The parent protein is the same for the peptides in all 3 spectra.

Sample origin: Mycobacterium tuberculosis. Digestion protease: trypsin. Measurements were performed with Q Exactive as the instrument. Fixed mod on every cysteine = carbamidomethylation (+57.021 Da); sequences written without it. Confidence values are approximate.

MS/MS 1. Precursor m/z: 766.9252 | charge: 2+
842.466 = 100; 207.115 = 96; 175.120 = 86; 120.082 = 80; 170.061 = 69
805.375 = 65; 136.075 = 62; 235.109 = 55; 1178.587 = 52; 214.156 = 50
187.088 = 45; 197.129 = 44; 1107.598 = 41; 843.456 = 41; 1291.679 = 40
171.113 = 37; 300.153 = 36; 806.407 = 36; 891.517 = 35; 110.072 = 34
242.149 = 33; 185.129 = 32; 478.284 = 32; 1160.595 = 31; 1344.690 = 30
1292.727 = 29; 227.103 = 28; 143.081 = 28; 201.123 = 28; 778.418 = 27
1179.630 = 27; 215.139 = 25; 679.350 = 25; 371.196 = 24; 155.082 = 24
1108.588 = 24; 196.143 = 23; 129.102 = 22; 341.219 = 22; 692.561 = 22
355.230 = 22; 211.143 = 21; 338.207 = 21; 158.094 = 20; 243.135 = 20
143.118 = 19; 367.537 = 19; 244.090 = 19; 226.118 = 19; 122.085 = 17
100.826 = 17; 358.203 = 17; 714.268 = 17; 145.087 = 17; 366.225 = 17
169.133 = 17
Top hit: QILATDIVTAFGQR
How sure: 99%
Peak identities: y1 = 175.120; y6 = 679.350; y7 = 778.418; y8 = 891.517; y10 = 1107.598; y12 = 1291.679; b2 = 242.149; b3 = 355.230; y1-NH3 = 158.094; y11-H2O = 1160.595; b3-NH3 = 338.207; a2 = 214.156; Imm-F = 120.082

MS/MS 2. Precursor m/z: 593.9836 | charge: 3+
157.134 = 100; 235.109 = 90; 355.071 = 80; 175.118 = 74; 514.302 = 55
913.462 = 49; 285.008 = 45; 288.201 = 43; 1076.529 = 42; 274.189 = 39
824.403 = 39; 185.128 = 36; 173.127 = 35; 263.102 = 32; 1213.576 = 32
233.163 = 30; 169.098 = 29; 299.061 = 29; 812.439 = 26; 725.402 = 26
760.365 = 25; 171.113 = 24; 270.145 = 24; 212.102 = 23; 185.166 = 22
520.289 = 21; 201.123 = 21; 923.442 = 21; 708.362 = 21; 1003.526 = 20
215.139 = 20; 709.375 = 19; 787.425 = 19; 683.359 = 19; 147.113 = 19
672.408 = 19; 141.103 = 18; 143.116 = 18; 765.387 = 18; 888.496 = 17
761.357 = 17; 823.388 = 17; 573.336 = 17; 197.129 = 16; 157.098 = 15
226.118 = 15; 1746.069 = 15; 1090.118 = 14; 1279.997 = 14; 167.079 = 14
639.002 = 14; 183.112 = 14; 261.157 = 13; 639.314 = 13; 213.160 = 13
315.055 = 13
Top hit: ALPATLHYTSPNPELR
How sure: 99%
Peak identities: y1 = 175.118; y2 = 288.201; y4 = 514.302; y6 = 725.402; y7 = 812.439; y8 = 913.462; y9 = 1076.529; y10 = 1213.576; b2 = 185.128; y6-NH3 = 708.362; a2 = 157.134; internal PAT = 270.145

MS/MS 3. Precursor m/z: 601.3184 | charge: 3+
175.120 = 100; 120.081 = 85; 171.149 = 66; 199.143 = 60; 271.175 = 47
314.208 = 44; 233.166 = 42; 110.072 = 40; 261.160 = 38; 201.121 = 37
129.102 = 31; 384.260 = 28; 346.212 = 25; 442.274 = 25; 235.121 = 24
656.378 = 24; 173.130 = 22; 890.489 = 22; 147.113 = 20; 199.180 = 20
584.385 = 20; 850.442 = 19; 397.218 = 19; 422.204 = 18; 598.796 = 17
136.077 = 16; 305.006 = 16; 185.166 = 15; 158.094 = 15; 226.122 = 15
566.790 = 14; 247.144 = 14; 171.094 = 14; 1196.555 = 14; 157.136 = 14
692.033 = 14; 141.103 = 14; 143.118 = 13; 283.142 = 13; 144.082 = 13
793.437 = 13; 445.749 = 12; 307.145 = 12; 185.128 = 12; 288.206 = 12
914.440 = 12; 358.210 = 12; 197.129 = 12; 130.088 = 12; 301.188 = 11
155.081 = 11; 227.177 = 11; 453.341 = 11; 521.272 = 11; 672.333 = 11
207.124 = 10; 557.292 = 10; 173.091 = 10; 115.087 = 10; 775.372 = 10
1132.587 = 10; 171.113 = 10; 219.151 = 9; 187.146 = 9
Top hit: VVFLFPGQGAQHVGM[Oxidation]AK
How sure: 99%
Peak identities: y1 = 147.113; y4 = 422.204; y5 = 521.272; y9 = 914.440; y12^2+ = 598.796; y13^2+ = 672.333; b2 = 199.143; b3 = 346.212; y1-H2O = 129.102; y1-NH3 = 130.088; y2-NH3 = 201.121; y3-CH4SO = 301.188; y4-CH4SO = 358.210; y12-CH4SO = 1132.587; a2 = 171.149; Imm-H = 110.072; Imm-F = 120.081

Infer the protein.
Phenolphthiocerol/phthiocerol polyketide synthase subunit E (ppsE, P9WQE1).

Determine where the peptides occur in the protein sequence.
ALPATLHYTSPNPELR (382-397), VVFLFPGQGAQHVGMAK (550-566), QILATDIVTAFGQR (1162-1175).

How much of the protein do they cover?
47 of its 1488 residues (3%).